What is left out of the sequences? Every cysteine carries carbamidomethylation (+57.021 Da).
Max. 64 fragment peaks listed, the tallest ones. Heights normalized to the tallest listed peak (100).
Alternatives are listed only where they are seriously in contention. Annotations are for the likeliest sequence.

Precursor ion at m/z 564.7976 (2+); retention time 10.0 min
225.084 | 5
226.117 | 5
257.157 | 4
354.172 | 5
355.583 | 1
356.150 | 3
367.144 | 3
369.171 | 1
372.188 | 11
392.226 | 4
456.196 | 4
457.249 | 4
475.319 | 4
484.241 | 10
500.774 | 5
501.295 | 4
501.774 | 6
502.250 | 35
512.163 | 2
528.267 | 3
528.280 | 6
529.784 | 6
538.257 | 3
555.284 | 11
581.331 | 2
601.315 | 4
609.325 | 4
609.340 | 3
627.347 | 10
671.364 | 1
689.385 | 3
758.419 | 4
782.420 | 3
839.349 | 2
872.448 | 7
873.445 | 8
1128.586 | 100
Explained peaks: 502.250 is y4, 601.315 is y5 +V, 872.448 is y8 +DGV, 500.774 is y9²⁺ +K, 257.157 is b3 +AGK, 372.188 is b4 +D, 528.280 is b6 +GV, 627.347 is b7 +V, 484.241 is y4-H2O, 354.172 is b4-H2O, 609.340 is b7-H2O, 1128.586 is precursor
Proposed peptide: AGKDGVVPEEK - near certain, 99%
Elemental formula: C48H81N13O18; Theoretical neutral mass: 1127.5823 Da; Precursor error: -1.4 ppm; Cleavages seen: 5 of 10; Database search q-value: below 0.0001; Stretches of unproven order: A1-G2, G5-V6, P8-K11

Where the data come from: Material from Flavobacterium johnsoniae was analysed. Experimental condition: medium: CYE medium. Proteins were subjected to digestion with trypsin. Instrument for these spectra: timsTOF Pro.